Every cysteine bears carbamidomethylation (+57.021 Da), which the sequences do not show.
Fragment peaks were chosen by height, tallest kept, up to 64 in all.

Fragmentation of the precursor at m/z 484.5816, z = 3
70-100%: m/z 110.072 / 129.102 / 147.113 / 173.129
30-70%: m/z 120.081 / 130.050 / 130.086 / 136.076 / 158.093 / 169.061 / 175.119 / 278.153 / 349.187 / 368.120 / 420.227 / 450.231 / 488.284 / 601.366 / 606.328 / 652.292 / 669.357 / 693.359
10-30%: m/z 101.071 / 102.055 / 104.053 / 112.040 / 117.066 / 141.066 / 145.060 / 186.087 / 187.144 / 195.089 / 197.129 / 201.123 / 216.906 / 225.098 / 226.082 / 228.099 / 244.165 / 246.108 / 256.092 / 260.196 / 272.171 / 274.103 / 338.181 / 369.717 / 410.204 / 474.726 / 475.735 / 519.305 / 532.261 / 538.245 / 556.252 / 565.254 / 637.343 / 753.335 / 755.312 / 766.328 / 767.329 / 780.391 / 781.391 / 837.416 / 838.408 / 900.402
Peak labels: 173.129 is a2, 129.102 is y1-H2O, 110.072 is imm H, 147.113 is y1, 669.357 is y6, 130.086 is y1-NH3, 101.071 is imm Q, 102.055 is imm E, 201.123 is b2, 338.181 is b3, 244.165 is y2, 780.391 is y7-NH3, 538.245 is b5-H2O, 104.053 is imm M, 556.252 is b5
Shortlist:
- TVHSMVQPEQAPK: 99%
Theoretical neutral mass: 1450.7238 Da | Precursor error: -0.6 ppm | Cleavages seen: 6 of 12 | Species: Homo sapiens | Observed mass: 1450.723 Da
Further peaks fit a co-eluting peptide: QNLGHFTSDTSSR [z=3] - 175.119 is y1, 450.231 is y4, 565.254 is y5, 652.292 is y6, 753.335 is y7, 900.402 is y8

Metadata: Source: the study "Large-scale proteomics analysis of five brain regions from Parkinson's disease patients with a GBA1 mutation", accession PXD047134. This one is from Homo sapiens. Sample details: material: brain tissue; clinical group: idiopathic Parkinson's disease. Peptides were produced with trypsin as the protease. The measurements used Q Exactive HF as the mass spectrometer and HCD for fragmentation.